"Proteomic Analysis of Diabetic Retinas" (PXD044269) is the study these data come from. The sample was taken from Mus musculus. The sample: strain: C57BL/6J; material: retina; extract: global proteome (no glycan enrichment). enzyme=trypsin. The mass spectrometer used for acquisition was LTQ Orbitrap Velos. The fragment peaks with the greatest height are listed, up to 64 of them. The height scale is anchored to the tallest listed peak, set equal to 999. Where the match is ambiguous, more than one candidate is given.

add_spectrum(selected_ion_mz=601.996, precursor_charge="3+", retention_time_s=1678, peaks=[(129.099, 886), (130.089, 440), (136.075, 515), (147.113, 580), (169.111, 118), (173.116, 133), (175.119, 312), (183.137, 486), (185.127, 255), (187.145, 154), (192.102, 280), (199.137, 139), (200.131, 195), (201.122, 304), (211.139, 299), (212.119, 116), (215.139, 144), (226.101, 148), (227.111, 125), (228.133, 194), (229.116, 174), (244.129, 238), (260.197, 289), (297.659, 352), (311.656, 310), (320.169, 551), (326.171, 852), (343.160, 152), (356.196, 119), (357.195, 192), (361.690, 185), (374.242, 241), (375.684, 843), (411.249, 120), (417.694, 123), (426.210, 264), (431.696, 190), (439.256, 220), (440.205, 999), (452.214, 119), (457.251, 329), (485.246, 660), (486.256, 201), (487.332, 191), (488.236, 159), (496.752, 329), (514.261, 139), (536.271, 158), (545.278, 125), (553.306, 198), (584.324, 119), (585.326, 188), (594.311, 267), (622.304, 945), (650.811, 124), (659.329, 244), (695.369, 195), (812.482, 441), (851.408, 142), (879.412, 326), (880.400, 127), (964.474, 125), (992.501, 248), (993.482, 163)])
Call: RAQEHQELPLDLNLK, 99%
Mods: none; Formula: C78H130N24O25; Calculated monoisotopic mass: 1802.9639 Da; Intensity explained: 55%; From protein: Retinal guanylyl cyclase 1 (Gucy2e, P52785); Residues: 330-344; Taxon: Mus musculus; Stretches of unproven order: R1-E4, L10-D11
Fragment assignments: 147.113 [y1], 201.122 [int. LD-CO], 228.133 [int. LN], 229.116 [int. LD], 260.197 [y2], 311.656 [b5++], 326.171 [int. PLD], 343.160 [int. DLN], 374.242 [y3], 375.684 [b6++], 431.696 [b7-NH3++], 439.256 [int. LPLD], 440.205 [b7++], 457.251 [a4], 485.246 [b4], 487.332 [y4], 488.236 [b8-NH3++], 496.752 [b8++], 536.271 [b9-H2O++], 545.278 [b9++], 585.326 [y5-NH3], 594.311 [a5], 622.304 [b5], 650.811 [b11-NH3++], 659.329 [b11++], 812.482 [y7], 851.408 [a7], 879.412 [b7], 992.501 [b8]